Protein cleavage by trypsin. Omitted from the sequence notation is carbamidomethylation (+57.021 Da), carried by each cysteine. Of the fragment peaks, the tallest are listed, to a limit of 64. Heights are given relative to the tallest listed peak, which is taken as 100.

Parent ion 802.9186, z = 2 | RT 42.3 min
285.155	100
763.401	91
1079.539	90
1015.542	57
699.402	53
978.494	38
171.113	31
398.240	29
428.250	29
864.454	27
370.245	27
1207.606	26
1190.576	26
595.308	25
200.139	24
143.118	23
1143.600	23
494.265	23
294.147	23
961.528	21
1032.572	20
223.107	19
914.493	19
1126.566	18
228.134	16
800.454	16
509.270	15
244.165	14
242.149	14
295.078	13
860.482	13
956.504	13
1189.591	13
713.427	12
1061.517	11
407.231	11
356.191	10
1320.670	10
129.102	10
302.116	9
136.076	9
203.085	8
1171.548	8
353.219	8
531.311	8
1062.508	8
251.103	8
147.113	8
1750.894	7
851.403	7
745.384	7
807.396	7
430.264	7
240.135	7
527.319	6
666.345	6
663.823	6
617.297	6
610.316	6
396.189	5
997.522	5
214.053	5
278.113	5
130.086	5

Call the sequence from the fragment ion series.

The precursor's neutral mass is 1603.823 Da, given m/z 802.9186 and charge 2+.

y ions, from the C-terminus, starting at water plus a proton (19.018):
y1 147.113: +128.095 = K
y2 294.147: +147.034 = M(+15.99)
y3 407.231: +113.084 = L/I
y4 494.265: +87.034 = S
y5 595.308: +101.043 = T
y6 666.345: +71.037 = A
y7 763.401: +97.056 = P
y8 864.454: +101.053 = T
y9 978.494: +114.040 = N
y10 1079.539: +101.045 = T
y11 1207.606: +128.067 = Q
What remains between the final y ion and the whole peptide (MH+)? 397.22 = an unassigned stretch

b series from the N-terminal end, starting value H+ (1.007):
b2 171.113: +170.106 = possibly A + V, or G + L/I (order not shown)
b3 285.155: +114.042 = N
b4 398.240: +113.085 = L/I

From these steps alone: (170.106 Da)NLQTNTPATSLM[Oxidation]K. Read L as L or I.

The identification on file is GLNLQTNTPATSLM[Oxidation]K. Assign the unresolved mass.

GL accounts for the 170.106 gap (calc. 170.106).
Total: 1603.824 Da calculated, 1603.823 Da from the precursor.

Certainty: 99%
Peak labels:
147.113	y1
294.147	y2
407.231	y3
494.265	y4
595.308	y5
666.345	y6
763.401	y7
864.454	y8
978.494	y9
1079.539	y10
1207.606	y11
1320.670	y12
171.113	b2
285.155	b3
398.240	b4
129.102	y1-18
130.086	y1-17
430.264	y4-64
531.311	y5-64
699.402	y7-64
745.384	y7-18
800.454	y8-64
914.493	y9-64
1015.542	y10-64
1061.517	y10-18
1062.508	y10-17
1143.600	y11-64
1189.591	y11-18
1190.576	y11-17
509.270	b5-17
610.316	b6-17
143.118	a2
370.245	a4
200.139	int LN-28
228.134	int LN
242.149	int LQ
356.191	int NLQ
617.297	int PATSLM[Oxidation]